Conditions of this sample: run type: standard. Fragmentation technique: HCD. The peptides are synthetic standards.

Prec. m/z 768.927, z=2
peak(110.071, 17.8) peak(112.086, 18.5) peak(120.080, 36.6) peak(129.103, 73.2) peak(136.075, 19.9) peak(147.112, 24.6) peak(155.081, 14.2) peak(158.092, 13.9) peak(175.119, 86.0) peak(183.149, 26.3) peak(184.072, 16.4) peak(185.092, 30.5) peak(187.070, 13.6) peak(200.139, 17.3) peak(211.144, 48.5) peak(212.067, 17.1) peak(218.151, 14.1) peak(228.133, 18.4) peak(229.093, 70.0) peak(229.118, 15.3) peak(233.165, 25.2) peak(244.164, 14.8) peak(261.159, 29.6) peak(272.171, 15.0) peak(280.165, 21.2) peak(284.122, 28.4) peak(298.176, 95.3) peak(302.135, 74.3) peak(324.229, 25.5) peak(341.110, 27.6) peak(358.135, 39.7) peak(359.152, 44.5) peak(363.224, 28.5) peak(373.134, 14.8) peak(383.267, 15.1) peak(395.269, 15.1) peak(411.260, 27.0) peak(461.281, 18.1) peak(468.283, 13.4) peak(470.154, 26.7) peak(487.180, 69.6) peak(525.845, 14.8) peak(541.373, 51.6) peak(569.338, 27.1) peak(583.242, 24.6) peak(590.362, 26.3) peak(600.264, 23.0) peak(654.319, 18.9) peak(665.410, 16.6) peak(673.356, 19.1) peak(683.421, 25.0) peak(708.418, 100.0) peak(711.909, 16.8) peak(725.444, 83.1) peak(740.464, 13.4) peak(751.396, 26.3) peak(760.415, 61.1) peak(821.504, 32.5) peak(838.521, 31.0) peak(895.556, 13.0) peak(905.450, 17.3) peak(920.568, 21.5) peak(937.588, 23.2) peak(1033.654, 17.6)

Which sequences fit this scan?
  NNEELVLPPRISR | 0.99

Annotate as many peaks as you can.
175.119 y1 | 725.444 y6 | 363.224 y6^2 | 838.521 y7 | 937.588 y8 | 525.845 y9^2 | 590.362 y10^2 | 711.909 y12^2 | 229.093 b2 | 358.135 b3 | 487.180 b4 | 600.264 b5 | 158.092 y1-NH3 | 708.418 y6-NH3 | 821.504 y7-NH3 | 920.568 y8-NH3 | 1033.654 y9-NH3 | 212.067 b2-NH3 | 341.110 b3-NH3 | 470.154 b4-NH3 | 583.242 b5-NH3 | 673.356 b12-NH3^2 | 760.415 precursor-NH3^2 | 183.149 internal-LP-CO | 211.144 internal-LP | 373.134 internal-NEE | 112.086 imm R-NH3